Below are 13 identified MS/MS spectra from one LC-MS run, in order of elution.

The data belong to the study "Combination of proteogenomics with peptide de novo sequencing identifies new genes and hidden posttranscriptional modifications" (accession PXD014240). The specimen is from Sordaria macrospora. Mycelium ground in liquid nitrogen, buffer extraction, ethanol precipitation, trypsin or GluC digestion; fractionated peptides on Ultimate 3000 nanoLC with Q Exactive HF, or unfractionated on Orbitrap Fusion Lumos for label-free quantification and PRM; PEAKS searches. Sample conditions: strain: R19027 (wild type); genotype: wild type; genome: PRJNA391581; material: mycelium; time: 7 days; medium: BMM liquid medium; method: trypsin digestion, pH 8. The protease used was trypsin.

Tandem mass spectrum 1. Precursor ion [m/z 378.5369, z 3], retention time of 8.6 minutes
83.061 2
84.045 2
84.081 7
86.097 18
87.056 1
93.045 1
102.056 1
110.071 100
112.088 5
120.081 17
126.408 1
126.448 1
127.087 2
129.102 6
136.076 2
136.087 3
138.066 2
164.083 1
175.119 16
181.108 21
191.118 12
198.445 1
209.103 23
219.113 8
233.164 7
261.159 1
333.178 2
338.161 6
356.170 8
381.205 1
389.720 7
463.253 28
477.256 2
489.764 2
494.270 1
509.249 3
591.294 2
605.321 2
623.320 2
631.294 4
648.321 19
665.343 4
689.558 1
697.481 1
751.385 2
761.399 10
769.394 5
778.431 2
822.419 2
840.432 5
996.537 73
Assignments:
175.119 y1+
665.343 y5+
333.178 y5++
778.431 y6+
389.720 y6++
463.253 y7++
996.537 y8+
209.103 b2+
356.170 b3+
477.256 y3-NH3+
591.294 y4-NH3+
648.321 y5-NH3+
761.399 y6-NH3+
381.205 y6-NH3++
338.161 b3-H2O+
181.108 a2+
191.118 int. AF-CO
219.113 int. AF
233.164 int. FL-CO
261.159 int. FL
86.097 immonium L/I
87.056 immonium N
110.071 immonium H
112.088 immonium R-NH3
120.081 immonium F
136.076 immonium Y
Top hit: HAFLGNYRR [firm]
Backbone bonds with an ion: 5 of 8

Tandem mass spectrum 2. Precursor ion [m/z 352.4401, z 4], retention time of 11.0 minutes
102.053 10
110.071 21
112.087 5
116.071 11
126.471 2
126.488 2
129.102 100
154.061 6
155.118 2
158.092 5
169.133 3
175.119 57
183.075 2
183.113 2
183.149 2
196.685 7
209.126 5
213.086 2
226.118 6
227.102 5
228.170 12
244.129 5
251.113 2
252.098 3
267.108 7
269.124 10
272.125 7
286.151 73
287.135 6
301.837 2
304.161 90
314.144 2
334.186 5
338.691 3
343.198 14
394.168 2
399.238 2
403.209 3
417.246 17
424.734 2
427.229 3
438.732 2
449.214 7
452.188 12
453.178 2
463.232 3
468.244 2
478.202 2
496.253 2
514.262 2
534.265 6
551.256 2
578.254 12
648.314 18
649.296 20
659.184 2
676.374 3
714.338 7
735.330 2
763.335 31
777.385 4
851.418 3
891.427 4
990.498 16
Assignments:
175.119 y1+
304.161 y2+
417.246 y3+
209.126 y3++
228.170 b2+
343.198 b3+
676.374 b6+
338.691 b6++
403.209 b7++
438.732 b8++
990.498 b9+
158.092 y1-NH3+
286.151 y2-H2O+
287.135 y2-NH3+
399.238 y3-H2O+
514.262 y4-NH3+
714.338 y6-NH3+
213.086 int. DP
244.129 int. KD
267.108 int. HE
334.186 int. PVH
449.214 int. DPVH
452.188 int. HEAN
463.232 int. PVHE
534.265 int. PVHEA
648.314 int. PVHEAN
110.071 immonium H
112.087 immonium R-NH3
Top hit: VKDPVHEANLER [firm]
Backbone bonds with an ion: 8 of 11

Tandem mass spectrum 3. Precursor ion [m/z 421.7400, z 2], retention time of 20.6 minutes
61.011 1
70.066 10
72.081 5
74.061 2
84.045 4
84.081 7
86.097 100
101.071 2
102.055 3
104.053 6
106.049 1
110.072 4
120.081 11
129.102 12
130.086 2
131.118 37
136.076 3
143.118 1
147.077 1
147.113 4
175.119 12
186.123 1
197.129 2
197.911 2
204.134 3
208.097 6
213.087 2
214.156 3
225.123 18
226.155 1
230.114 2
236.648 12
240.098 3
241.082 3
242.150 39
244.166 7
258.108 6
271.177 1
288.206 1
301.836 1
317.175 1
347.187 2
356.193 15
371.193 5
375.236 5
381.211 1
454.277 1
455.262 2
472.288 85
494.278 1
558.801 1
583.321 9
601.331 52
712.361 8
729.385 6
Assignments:
175.119 y1+
288.206 y2+
375.236 y3+
472.288 y4+
236.648 y4++
601.331 y5+
729.385 y6+
242.150 b2+
371.193 b3+
271.177 y2-NH3+
454.277 y4-H2O+
455.262 y4-NH3+
583.321 y5-H2O+
712.361 y6-NH3+
356.193 y6-H2O++
225.123 b2-NH3+
214.156 a2+
230.114 int. QE-CO
240.098 int. QE-H2O
258.108 int. QE
70.066 immonium P
84.045 immonium E-H2O
86.097 immonium L/I
101.071 immonium Q
102.055 immonium E
Top hit: LQEPSLR [firm]
Backbone bonds with an ion: 6 of 6

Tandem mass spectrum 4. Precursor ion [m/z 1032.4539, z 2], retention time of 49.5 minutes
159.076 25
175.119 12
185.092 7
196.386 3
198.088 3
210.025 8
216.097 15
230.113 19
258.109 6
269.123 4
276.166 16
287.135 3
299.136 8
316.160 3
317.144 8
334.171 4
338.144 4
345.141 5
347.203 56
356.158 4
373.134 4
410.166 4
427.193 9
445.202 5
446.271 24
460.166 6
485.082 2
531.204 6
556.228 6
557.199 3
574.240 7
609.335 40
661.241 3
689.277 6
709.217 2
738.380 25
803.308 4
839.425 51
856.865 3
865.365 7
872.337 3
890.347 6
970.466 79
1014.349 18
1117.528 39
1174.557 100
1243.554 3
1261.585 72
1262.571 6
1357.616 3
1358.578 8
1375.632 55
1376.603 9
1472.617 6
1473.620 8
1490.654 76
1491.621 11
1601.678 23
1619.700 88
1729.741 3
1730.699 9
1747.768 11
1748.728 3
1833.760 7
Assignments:
175.119 y1+
276.166 y2+
347.203 y3+
446.271 y4+
609.335 y5+
738.380 y6+
839.425 y7+
970.466 y8+
1117.528 y9+
1174.557 y10+
1261.585 y11+
1375.632 y12+
1490.654 y13+
1619.700 y14+
1747.768 y15+
159.076 b2+
230.113 b3+
317.144 b4+
445.202 b5+
574.240 b6+
689.277 b7+
803.308 b8+
890.347 b9+
1357.616 y12-H2O+
1473.620 y13-NH3+
1601.678 y14-H2O+
1729.741 y15-H2O+
299.136 b4-H2O+
427.193 b5-H2O+
872.337 b9-H2O+
198.088 int. SQ-H2O
216.097 int. SQ
258.109 int. QE
269.123 int. ASQ-H2O
287.135 int. ASQ
345.141 int. SQE
373.134 int. QED
460.166 int. SQED
Top hit: SAASQEDNSGFMTEYVATR [firm]
Backbone bonds with an ion: 17 of 18

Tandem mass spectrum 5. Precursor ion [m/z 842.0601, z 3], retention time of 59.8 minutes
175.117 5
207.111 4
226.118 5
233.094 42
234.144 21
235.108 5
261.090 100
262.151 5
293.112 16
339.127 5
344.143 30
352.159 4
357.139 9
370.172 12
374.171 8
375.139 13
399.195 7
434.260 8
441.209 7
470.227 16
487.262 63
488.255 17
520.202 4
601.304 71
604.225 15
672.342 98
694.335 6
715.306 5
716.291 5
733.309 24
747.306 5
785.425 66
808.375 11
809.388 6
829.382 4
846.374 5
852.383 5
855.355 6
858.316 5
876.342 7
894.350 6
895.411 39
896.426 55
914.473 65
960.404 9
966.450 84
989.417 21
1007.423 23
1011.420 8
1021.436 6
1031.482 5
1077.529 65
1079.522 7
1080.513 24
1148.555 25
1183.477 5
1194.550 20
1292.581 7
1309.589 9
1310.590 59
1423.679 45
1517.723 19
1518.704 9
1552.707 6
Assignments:
175.117 y1+
262.151 y2+
487.262 y4+
601.304 y5+
672.342 y6+
785.425 y7+
914.473 y8+
1077.529 y9+
1148.555 y10+
1517.723 y14+
747.306 b8+
894.350 b9+
1007.423 b10+
966.450 y18-H2O++
357.139 b4-H2O+
470.227 b5-H2O+
876.342 b9-H2O+
989.417 b10-H2O+
207.111 int. AY-CO
226.118 int. PQ
235.108 int. AY
293.112 int. YE
370.172 int. PGSQ
441.209 int. PGSQA
Top hit: ADSTLSDGM(ox)LPGSQAYELANPQSR [firm]
Backbone bonds with an ion: 12 of 23

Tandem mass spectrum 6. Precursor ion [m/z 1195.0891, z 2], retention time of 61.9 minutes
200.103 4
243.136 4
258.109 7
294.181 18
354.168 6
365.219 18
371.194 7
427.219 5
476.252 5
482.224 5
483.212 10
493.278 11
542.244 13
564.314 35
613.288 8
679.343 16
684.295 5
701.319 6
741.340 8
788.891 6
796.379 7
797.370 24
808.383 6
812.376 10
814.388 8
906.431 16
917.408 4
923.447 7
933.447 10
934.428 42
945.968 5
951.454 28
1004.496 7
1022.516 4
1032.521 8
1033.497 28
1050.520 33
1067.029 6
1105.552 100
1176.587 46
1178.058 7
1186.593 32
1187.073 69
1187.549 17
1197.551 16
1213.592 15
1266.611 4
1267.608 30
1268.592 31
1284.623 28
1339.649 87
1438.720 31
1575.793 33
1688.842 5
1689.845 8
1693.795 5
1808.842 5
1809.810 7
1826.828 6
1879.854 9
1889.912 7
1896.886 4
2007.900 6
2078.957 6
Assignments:
294.181 y2+
365.219 y3+
493.278 y4+
564.314 y5+
679.343 y6+
808.383 y7+
1105.552 y10+
1176.587 y11+
1339.649 y12+
1438.720 y13+
1575.793 y14+
258.109 b2+
371.194 b3+
701.319 b6+
814.388 b7+
951.454 b8+
1050.520 b9+
1213.592 b10+
1284.623 b11+
1896.886 b17+
476.252 y4-NH3+
354.168 b3-NH3+
482.224 b4-H2O+
483.212 b4-NH3+
796.379 b7-H2O+
797.370 b7-NH3+
933.447 b8-H2O+
934.428 b8-NH3+
1032.521 b9-H2O+
1033.497 b9-NH3+
1266.611 b11-H2O+
1267.608 b11-NH3+
1693.795 b15-NH3+
1808.842 b16-NH3+
1879.854 b17-NH3+
2078.957 b19-NH3+
200.103 int. AQ
243.136 int. EL
427.219 int. PSLE
542.244 int. PSLED
Top hit: QELESNLHVYAPSLEDAQAFK [firm]
Backbone bonds with an ion: 14 of 20

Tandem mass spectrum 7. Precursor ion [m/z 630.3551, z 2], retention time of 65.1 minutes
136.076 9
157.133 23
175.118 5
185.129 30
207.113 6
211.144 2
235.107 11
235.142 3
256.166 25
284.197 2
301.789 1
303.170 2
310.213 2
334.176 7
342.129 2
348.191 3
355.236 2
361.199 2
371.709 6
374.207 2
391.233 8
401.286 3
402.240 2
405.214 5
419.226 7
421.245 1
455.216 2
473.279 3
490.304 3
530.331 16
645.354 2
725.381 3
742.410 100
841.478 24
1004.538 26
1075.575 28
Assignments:
175.118 y1+
401.286 y3+
530.331 y4+
645.354 y5+
742.410 y6+
371.709 y6++
841.478 y7+
421.245 y7++
1004.538 y8+
1075.575 y9+
185.129 b2+
256.166 b3+
419.226 b4+
725.381 y6-NH3+
157.133 a2+
391.233 a4+
207.113 int. AY-CO
235.107 int. AY
334.176 int. AYV
342.129 int. PDE
348.191 int. LAY
455.216 int. PDEL
136.076 immonium Y
Top hit: ALAYVPDELLR [firm]
Backbone bonds with an ion: 8 of 10

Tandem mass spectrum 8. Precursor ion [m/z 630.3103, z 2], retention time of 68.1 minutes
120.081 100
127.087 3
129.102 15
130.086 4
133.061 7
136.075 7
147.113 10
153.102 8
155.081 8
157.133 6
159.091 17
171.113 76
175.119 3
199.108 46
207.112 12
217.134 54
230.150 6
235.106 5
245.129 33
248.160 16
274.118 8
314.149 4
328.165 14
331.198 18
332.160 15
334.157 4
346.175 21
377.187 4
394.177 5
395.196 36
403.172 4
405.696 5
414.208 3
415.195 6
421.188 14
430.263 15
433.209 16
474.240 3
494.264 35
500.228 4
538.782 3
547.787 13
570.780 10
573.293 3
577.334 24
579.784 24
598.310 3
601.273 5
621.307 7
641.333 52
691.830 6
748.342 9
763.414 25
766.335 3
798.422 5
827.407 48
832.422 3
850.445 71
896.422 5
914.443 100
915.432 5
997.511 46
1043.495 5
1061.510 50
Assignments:
147.113 y1+
248.160 y2+
395.196 y3+
494.264 y4+
641.333 y5+
827.407 y6+
414.208 y6++
914.443 y7+
1061.510 y8+
579.784 y9++
199.108 b2+
346.175 b3+
433.209 b4+
129.102 y1-H2O+
130.086 y1-NH3+
230.150 y2-H2O+
331.198 y3-CH4SO+
377.187 y3-H2O+
430.263 y4-CH4SO+
577.334 y5-CH4SO+
763.414 y6-CH4SO+
405.696 y6-NH3++
850.445 y7-CH4SO+
997.511 y8-CH4SO+
1043.495 y8-H2O+
547.787 y9-CH4SO++
570.780 y9-H2O++
328.165 b3-H2O+
415.195 b4-H2O+
601.273 b5-H2O+
748.342 b6-H2O+
171.113 a2+
598.310 parent-CH4SO++
621.307 parent-H2O++
207.112 int. FS-CO
217.134 int. PF-CO
235.106 int. FS
245.129 int. PF
274.118 int. SW
314.149 int. PFS-H2O
332.160 int. PFS
334.157 int. WF
394.177 int. FVM(ox)
421.188 int. FSW
120.081 immonium F
159.091 immonium W
Top hit: TPFSWFVM(ox)TK [firm]
Backbone bonds with an ion: 9 of 9

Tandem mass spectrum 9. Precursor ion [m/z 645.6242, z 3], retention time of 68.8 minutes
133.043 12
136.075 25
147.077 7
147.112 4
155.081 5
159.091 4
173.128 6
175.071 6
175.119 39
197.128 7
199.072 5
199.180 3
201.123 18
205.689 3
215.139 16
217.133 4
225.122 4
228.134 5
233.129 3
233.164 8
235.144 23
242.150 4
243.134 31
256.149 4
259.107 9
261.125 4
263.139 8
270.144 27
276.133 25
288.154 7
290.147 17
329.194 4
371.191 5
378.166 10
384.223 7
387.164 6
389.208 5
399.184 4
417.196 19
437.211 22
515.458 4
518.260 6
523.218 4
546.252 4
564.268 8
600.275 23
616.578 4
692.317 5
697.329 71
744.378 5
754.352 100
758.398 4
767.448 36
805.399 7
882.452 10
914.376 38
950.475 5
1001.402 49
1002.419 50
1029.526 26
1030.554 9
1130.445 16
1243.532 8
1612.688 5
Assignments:
175.119 y1+
290.147 y2+
437.211 y3+
600.275 y4+
697.329 y5+
754.352 y6+
914.376 y7+
1001.402 y8+
1130.445 y9+
1243.532 y10+
175.071 b2+
288.154 b3+
417.196 b4+
564.268 b5+
692.317 b6+
805.399 b7+
270.144 b3-H2O+
399.184 b4-H2O+
546.252 b5-H2O+
147.077 a2+
155.081 int. GP
173.128 int. SL-CO
201.123 int. SL
215.139 int. LE-CO
225.122 int. LE-H2O
233.129 int. PY-CO
242.150 int. QL
243.134 int. LE
261.125 int. PY
276.133 int. FQ
371.191 int. QLE
518.260 int. LEFQ
523.218 int. PYFD
133.043 immonium C(cam)
136.075 immonium Y
Top hit: SSLEFQLESC(cam)GPYFDR [firm]
Backbone bonds with an ion: 14 of 15

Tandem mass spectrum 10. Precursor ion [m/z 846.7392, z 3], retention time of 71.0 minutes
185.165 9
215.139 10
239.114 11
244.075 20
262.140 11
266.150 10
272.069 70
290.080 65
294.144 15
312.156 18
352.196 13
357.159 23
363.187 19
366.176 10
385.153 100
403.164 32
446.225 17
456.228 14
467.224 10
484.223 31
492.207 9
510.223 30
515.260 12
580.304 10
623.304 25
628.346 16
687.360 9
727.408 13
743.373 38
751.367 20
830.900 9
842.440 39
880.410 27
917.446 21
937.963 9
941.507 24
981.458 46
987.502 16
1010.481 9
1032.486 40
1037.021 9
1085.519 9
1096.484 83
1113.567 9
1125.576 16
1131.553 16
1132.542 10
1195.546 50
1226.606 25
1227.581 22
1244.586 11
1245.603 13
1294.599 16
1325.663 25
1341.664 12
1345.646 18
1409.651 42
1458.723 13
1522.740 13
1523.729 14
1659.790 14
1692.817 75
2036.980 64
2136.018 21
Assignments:
262.140 y2+
363.187 y3+
510.223 y4+
623.304 y5+
312.156 y5++
751.367 y6+
880.410 y7+
981.458 y8+
1096.484 y9+
1195.546 y10+
1294.599 y11+
1409.651 y12+
1522.740 y13+
1659.790 y14+
2036.980 y17+
2136.018 y18+
290.080 b2+
403.164 b3+
1244.586 b10+
446.225 y4-CH4SO+
492.207 y4-H2O+
1032.486 y9-CH4SO+
1131.553 y10-CH4SO+
1345.646 y12-CH4SO+
1458.723 y13-CH4SO+
1010.481 y17-NH3++
272.069 b2-H2O+
385.153 b3-H2O+
484.223 b4-H2O+
1226.606 b10-H2O+
1325.663 b11-H2O+
215.139 int. LT
239.114 int. TH
352.196 int. LTH
366.176 int. HLD
467.224 int. THLD
515.260 int. YLTH
Top hit: EC(cam)LVYLTHLDVVDTEQIM(ox)TDK [firm]
Backbone bonds with an ion: 16 of 20

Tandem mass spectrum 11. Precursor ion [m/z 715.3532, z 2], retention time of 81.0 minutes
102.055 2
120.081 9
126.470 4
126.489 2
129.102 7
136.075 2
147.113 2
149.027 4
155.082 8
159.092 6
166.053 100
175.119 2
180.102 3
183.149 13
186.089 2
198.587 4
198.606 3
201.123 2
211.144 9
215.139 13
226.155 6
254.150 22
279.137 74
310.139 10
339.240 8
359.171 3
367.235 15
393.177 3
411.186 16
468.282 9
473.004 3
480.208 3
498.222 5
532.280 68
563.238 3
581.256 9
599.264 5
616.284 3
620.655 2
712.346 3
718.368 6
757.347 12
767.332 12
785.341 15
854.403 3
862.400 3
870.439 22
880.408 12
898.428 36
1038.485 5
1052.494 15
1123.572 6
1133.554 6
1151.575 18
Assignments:
166.053 y1+
279.137 y2+
532.280 y5+
211.144 b2+
712.346 b7+
898.428 b8+
1052.494 b10+
1151.575 b11+
102.055 y1-CH4SO+
215.139 y2-CH4SO+
468.282 y5-CH4SO+
880.408 b8-H2O+
1133.554 b11-H2O+
183.149 a2+
870.439 a8+
1123.572 a11+
155.082 int. PG
254.150 int. PGV
310.139 int. PPD
367.235 int. PGVL
411.186 int. PPDT
498.222 int. PPDTS
599.264 int. PPDTST
159.092 immonium W
Top hit: LPPDTSTWPGVLM(ox) [firm]
Backbone bonds with an ion: 6 of 12

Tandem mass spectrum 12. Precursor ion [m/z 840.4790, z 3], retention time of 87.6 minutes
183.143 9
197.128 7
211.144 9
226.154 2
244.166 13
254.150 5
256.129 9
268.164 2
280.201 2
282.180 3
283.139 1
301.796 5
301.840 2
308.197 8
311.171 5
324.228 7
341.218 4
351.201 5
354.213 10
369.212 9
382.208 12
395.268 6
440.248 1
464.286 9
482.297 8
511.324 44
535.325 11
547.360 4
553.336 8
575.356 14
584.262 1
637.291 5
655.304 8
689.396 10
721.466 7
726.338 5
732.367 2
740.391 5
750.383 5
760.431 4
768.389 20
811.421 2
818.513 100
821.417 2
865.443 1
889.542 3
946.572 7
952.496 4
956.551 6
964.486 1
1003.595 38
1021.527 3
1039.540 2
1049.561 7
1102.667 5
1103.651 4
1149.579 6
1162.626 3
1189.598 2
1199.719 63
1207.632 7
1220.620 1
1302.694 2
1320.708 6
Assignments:
244.166 y2+
511.324 y5+
721.466 y7+
818.513 y8+
889.542 y9+
946.572 y10+
1003.595 y11+
1102.667 y12+
1199.719 y13+
256.129 b3+
369.212 b4+
482.297 b5+
553.336 b6+
1039.540 b12+
1207.632 b14+
1320.708 b15+
226.154 y2-H2O+
351.201 b4-H2O+
464.286 b5-H2O+
535.325 b6-H2O+
1021.527 b12-H2O+
1302.694 b15-H2O+
341.218 a4+
197.128 int. PV
211.144 int. PI
254.150 int. PVG
268.164 int. IPG
282.180 int. API
283.139 int. GGAP
308.197 int. PPI
311.171 int. PVGG
324.228 int. PII
382.208 int. PVGGA
395.268 int. APII
575.356 int. PPIPGL
Top hit: SAPIIAPTSGSGPALPVGGAPPIPGLPK [firm]
Backbone bonds with an ion: 15 of 27

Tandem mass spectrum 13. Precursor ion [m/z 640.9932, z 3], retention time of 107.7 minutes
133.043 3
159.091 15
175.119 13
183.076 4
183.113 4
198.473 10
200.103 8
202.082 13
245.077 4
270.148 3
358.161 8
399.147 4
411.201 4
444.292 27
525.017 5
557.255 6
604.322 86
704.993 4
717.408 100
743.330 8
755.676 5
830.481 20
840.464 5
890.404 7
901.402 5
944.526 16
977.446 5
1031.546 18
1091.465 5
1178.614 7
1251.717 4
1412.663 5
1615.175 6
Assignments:
175.119 y1+
444.292 y4+
604.322 y5+
717.408 y6+
830.481 y7+
944.526 y8+
1031.546 y9+
1178.614 y10+
200.103 b2+
557.255 b5+
743.330 b6+
890.404 b7+
977.446 b8+
1091.465 b9+
183.076 b2-NH3+
202.082 int. SN
245.077 int. DE
358.161 int. DEL
133.043 immonium C(cam)
159.091 immonium W
Top hit: AQDELWFSNILC(cam)GVLR [firm]
Backbone bonds with an ion: 10 of 15